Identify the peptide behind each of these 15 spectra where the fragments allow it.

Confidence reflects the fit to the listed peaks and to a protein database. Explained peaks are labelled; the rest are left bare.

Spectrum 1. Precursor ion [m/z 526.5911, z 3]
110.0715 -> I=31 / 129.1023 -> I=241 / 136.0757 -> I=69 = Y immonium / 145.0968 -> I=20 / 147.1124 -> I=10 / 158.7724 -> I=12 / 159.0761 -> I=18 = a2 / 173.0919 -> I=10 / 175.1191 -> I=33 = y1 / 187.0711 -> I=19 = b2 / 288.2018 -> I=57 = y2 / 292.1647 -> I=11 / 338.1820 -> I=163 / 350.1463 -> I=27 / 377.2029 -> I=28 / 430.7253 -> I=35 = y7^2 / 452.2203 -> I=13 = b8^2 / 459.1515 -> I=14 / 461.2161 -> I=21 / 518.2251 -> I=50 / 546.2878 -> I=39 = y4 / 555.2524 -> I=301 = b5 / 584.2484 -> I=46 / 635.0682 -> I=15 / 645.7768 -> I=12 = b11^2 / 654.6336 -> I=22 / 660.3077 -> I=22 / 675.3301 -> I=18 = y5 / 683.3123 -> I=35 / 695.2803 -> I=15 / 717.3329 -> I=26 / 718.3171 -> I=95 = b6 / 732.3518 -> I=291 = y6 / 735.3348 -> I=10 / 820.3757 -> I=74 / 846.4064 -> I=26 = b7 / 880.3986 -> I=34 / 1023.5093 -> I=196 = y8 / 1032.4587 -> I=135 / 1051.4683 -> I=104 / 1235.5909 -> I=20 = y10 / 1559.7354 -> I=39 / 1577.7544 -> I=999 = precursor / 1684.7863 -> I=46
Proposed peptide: GERPDYKGEEELR, firm, 99%
Precursor error: +2.1 ppm
From protein: Serine/arginine repetitive matrix protein 2 (SRRM2, Q9UQ35)

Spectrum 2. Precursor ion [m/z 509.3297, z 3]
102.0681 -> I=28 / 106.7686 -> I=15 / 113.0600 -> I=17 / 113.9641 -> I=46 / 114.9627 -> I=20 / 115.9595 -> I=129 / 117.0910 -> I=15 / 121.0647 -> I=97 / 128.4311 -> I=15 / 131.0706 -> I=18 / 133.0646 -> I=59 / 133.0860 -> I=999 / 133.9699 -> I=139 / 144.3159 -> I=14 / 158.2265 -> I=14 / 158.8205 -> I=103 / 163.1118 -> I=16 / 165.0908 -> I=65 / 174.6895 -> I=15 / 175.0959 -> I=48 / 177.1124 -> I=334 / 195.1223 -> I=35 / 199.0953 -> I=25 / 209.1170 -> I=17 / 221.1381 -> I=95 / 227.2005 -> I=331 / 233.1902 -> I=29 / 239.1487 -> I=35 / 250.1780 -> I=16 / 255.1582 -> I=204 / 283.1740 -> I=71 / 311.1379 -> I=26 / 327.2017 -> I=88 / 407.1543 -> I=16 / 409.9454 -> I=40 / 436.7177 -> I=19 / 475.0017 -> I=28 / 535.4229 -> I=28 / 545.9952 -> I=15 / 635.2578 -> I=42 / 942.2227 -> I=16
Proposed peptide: not identified

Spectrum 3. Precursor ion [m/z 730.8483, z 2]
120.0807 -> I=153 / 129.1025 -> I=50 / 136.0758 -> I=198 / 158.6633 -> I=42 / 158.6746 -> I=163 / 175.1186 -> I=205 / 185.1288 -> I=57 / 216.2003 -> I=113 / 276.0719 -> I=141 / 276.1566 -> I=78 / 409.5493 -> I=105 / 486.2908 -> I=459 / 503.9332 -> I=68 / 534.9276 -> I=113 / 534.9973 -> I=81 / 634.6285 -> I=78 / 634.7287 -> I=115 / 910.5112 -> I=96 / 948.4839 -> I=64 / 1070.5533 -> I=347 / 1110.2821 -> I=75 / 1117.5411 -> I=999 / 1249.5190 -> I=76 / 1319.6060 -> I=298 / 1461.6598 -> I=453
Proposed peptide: no reliable match

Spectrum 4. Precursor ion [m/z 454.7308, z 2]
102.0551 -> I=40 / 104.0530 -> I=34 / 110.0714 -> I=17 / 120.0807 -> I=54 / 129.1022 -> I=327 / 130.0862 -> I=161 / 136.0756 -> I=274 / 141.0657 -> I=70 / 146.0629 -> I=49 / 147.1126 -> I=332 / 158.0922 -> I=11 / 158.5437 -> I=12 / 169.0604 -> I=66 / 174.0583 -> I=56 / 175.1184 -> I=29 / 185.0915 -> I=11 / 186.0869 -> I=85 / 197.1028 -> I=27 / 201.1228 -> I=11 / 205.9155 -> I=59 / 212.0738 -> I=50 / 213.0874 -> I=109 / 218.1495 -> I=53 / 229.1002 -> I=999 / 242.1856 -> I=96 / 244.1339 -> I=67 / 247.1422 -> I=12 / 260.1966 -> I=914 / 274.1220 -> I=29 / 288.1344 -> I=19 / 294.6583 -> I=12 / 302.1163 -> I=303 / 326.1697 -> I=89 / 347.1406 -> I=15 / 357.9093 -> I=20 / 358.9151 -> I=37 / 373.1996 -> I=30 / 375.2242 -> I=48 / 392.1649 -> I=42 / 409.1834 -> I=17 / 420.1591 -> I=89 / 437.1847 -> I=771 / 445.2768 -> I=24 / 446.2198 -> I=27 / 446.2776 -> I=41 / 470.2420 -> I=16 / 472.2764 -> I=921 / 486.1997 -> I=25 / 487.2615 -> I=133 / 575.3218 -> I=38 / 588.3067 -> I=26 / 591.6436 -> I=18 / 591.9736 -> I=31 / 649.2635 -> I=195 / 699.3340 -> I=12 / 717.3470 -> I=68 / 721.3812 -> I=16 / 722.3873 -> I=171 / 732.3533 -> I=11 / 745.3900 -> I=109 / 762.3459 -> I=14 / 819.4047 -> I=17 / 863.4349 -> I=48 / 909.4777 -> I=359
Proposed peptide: none found

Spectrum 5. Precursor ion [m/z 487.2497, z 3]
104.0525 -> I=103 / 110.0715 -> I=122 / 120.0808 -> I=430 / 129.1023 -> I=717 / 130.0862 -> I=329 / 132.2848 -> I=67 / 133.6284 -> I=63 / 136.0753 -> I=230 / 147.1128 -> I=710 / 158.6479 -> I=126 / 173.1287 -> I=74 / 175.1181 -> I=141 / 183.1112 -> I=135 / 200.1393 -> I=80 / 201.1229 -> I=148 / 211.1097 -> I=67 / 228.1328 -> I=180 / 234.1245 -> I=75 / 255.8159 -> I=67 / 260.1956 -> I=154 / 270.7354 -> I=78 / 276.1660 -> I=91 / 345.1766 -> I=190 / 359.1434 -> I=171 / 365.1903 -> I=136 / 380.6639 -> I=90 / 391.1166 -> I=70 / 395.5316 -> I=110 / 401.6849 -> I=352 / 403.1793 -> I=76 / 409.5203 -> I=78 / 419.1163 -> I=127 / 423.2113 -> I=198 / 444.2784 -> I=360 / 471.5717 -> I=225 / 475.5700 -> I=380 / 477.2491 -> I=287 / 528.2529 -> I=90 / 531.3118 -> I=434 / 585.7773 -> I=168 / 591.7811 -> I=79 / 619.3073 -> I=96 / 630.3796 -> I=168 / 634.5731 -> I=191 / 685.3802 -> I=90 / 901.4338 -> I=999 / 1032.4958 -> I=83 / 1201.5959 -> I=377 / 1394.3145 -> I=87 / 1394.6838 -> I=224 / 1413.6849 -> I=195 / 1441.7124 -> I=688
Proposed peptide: unknown

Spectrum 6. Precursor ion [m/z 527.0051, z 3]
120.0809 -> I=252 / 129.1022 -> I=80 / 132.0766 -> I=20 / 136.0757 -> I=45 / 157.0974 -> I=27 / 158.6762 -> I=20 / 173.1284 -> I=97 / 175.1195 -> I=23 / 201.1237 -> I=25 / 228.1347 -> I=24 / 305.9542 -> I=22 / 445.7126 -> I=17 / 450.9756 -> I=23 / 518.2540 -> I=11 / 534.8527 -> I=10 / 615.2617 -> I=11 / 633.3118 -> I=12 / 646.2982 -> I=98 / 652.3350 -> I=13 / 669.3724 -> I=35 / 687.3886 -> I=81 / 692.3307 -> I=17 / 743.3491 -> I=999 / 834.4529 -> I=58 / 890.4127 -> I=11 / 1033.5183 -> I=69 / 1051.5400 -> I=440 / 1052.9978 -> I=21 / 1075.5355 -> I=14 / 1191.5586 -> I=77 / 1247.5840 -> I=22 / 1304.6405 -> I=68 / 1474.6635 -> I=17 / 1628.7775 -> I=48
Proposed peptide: unknown

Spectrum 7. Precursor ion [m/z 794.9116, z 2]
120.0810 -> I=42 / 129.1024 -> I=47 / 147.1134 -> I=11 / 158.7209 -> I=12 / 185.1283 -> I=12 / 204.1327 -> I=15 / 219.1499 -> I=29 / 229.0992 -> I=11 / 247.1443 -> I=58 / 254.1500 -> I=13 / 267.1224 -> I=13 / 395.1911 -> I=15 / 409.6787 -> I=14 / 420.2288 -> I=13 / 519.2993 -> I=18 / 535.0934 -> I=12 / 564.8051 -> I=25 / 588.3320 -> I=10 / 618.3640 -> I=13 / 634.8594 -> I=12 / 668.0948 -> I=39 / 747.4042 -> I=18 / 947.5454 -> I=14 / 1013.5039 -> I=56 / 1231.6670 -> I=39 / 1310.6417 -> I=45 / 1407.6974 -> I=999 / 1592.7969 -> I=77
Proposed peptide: no confident match

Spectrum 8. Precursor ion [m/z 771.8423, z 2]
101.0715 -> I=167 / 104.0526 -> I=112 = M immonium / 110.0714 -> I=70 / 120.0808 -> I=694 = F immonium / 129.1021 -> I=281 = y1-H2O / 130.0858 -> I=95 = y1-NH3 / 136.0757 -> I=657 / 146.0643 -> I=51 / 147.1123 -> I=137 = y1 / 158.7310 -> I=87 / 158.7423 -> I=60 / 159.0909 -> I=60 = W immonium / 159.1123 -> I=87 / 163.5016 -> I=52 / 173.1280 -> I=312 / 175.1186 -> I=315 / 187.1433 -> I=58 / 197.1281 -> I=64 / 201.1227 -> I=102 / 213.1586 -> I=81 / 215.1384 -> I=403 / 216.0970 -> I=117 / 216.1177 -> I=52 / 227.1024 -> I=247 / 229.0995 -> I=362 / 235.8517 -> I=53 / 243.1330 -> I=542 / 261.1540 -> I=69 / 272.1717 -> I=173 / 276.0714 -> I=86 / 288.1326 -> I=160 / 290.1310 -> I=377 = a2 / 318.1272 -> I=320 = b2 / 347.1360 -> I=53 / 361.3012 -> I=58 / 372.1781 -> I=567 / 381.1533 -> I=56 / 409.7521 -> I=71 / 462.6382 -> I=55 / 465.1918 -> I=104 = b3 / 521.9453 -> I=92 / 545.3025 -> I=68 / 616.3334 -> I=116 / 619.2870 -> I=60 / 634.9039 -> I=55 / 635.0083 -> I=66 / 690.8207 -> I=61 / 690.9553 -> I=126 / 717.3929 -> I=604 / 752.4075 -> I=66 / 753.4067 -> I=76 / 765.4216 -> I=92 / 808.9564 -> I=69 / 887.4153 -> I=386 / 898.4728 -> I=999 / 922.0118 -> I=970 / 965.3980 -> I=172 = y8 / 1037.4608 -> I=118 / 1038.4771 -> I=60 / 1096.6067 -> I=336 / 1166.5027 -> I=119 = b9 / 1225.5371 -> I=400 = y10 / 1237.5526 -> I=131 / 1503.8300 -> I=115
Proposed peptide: MWFLEESNETEK, fair, 65%

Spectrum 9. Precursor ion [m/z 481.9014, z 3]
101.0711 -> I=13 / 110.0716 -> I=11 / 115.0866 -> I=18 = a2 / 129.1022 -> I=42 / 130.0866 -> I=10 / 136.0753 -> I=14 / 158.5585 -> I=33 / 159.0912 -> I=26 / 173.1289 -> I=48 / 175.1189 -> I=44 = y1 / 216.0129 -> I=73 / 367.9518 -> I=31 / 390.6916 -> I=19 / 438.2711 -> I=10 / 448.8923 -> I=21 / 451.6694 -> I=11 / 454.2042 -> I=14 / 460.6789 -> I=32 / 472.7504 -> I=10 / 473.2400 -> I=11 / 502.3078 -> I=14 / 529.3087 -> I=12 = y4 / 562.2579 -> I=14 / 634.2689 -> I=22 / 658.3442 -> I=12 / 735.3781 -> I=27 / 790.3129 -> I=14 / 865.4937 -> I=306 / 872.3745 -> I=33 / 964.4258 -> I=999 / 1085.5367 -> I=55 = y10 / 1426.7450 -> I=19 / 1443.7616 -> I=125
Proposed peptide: AASEPEAGAMPEKR, tentative, 55%

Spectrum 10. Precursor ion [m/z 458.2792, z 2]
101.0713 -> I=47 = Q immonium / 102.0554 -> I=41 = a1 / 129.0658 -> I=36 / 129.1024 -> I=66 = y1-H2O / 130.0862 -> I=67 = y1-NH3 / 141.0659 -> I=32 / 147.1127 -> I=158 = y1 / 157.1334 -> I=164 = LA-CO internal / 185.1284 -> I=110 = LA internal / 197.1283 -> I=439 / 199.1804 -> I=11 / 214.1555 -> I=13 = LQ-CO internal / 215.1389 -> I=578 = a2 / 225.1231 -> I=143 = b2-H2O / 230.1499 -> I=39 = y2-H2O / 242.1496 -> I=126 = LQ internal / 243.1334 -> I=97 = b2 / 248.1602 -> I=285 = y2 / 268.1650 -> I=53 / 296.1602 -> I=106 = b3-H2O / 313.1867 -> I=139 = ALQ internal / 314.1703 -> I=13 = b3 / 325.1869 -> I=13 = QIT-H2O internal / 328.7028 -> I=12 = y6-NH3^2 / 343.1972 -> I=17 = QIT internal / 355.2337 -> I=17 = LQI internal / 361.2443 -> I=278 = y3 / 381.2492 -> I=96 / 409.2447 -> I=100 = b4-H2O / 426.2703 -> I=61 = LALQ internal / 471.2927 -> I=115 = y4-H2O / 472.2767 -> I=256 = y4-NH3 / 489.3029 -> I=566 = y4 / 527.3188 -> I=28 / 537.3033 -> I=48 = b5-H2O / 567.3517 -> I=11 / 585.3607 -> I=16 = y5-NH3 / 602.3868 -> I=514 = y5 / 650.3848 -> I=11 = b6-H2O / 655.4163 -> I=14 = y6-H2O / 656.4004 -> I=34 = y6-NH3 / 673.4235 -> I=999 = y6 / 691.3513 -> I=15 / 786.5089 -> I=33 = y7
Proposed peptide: ELALQITK, firm, 99%
Precursor error: +0.2 ppm
From protein: Probable ATP-dependent RNA helicase DDX46 (DDX46, Q7L014)

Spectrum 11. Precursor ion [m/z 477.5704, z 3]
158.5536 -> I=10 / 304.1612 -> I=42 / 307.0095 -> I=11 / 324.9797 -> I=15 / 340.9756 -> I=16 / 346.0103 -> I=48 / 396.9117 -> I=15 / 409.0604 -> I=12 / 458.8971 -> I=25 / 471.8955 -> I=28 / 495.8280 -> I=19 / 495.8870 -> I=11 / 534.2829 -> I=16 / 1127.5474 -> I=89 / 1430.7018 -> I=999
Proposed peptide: unassigned

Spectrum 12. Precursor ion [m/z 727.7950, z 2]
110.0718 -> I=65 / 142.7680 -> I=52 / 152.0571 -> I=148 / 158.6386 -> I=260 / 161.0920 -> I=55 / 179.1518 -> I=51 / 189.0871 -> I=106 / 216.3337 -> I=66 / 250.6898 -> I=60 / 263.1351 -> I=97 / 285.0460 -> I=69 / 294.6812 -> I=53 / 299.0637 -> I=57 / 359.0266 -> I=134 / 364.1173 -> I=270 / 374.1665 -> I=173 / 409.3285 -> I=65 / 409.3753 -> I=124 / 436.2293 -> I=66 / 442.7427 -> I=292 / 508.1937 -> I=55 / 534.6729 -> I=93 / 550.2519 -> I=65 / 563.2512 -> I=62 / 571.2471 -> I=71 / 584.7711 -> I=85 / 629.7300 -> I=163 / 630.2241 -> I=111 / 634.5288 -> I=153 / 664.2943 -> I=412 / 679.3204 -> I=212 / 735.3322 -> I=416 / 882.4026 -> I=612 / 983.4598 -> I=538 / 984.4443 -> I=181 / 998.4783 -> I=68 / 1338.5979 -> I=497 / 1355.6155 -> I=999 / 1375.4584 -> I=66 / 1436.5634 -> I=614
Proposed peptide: no peptide assigned

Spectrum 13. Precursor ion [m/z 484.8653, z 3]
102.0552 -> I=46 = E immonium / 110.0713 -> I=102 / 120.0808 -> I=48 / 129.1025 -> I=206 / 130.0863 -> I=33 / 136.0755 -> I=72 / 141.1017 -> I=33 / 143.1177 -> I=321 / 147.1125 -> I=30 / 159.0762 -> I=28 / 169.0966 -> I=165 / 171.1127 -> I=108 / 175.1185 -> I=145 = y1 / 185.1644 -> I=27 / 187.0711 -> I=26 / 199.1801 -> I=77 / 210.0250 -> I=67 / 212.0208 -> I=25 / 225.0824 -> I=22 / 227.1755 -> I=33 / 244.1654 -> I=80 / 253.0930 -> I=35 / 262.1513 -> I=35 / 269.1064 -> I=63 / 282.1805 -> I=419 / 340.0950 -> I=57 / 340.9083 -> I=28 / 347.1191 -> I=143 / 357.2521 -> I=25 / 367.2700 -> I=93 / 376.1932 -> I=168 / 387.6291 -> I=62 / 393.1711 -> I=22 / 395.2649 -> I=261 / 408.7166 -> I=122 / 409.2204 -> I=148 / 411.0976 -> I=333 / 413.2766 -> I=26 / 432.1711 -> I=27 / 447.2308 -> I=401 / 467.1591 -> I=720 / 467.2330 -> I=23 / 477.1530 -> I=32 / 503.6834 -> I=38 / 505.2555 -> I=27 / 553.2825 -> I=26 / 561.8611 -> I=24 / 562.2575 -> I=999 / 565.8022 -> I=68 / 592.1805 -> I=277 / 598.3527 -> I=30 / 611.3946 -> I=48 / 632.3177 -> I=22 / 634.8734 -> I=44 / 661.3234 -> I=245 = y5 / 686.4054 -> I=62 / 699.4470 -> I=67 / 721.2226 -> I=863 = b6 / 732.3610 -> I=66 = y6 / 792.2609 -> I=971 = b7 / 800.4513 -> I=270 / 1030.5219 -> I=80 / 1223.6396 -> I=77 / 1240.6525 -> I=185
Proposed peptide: (+42.01)-MGDEMDAM(+15.99)IPER, fair, 70%

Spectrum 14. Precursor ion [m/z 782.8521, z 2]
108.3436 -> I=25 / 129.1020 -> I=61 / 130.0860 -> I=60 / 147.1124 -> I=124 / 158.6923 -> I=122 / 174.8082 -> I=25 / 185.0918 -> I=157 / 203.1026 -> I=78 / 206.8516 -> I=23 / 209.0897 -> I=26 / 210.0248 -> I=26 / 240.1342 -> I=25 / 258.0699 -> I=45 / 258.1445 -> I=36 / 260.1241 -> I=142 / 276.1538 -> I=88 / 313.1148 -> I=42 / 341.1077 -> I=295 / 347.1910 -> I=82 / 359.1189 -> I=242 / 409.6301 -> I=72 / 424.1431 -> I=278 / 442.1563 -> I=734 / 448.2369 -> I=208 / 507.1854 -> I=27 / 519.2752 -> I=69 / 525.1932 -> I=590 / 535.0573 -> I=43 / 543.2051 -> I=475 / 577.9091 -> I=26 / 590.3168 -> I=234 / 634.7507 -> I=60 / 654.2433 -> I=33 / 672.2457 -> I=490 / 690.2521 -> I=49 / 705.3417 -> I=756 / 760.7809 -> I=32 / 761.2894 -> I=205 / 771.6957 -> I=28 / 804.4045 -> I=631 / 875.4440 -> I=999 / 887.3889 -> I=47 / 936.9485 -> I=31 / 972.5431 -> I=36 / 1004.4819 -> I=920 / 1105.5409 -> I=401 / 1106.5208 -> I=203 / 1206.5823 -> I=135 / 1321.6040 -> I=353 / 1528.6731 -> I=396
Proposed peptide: no peptide assigned

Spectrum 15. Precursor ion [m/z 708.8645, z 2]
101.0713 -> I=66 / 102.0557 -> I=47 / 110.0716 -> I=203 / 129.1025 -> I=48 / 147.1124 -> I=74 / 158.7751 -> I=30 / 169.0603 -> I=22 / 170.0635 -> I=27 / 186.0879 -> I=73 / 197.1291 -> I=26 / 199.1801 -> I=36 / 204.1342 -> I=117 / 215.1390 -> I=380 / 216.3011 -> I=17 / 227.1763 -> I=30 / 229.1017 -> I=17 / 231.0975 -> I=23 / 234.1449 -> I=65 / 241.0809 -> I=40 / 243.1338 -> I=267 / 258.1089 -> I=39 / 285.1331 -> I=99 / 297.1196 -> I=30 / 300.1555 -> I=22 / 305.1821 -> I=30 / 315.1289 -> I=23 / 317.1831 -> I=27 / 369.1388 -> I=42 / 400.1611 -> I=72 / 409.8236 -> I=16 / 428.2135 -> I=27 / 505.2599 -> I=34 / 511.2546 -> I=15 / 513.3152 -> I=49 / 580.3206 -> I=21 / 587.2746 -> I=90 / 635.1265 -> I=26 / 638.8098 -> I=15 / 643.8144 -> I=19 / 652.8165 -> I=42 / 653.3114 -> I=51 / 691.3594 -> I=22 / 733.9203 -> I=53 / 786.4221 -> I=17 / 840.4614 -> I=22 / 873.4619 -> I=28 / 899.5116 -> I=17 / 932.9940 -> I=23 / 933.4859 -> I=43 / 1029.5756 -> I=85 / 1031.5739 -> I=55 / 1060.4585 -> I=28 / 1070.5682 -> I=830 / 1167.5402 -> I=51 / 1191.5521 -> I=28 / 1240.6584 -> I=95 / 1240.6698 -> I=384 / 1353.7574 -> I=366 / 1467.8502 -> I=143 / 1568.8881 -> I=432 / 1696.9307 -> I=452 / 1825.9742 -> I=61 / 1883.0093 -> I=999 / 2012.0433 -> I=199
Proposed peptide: none found

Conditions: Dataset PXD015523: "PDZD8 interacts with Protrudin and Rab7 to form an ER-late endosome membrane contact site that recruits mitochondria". Sample origin: Homo sapiens. The proteins had been digested by trypsin. Analysis was carried out on Q Exactive Plus. The peak lists were processed by MaxQuant, which moves fragments of known charge to their 1+ m/z.